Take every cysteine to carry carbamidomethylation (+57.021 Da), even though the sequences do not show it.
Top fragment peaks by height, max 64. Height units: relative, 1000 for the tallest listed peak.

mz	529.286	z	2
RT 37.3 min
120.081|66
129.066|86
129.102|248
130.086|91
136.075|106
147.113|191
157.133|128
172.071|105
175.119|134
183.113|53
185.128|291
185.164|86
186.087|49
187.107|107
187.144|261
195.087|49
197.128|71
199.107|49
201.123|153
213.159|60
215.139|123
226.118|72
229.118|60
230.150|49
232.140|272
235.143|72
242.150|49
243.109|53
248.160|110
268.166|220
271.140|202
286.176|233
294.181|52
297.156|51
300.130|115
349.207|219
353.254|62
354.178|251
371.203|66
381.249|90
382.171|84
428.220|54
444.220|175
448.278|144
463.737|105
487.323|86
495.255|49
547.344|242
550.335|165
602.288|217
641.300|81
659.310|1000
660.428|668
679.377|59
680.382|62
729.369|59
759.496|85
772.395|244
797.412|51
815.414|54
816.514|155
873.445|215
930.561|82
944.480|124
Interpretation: IATLGGTPDGR (0.99)
Mods: none
Bonds covered: 8 of 10
Neutral mass: 1056.557 Da
What each peak is: 175.119 y1, 232.140 y2, 444.220 y4, 602.288 y6, 659.310 y7, 772.395 y8, 873.445 y9, 944.480 y10, 185.128 b2, 286.176 b3, 641.300 y7-H2O, 428.220 y9-H2O++, 463.737 y10-H2O++, 268.166 b3-H2O, 381.249 b4-H2O, 157.133 a2

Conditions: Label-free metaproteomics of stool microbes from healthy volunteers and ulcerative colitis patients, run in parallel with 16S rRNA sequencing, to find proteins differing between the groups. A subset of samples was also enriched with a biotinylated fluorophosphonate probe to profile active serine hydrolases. The protease here was trypsin. Precursors were fragmented using HCD; instrument: Orbitrap Fusion.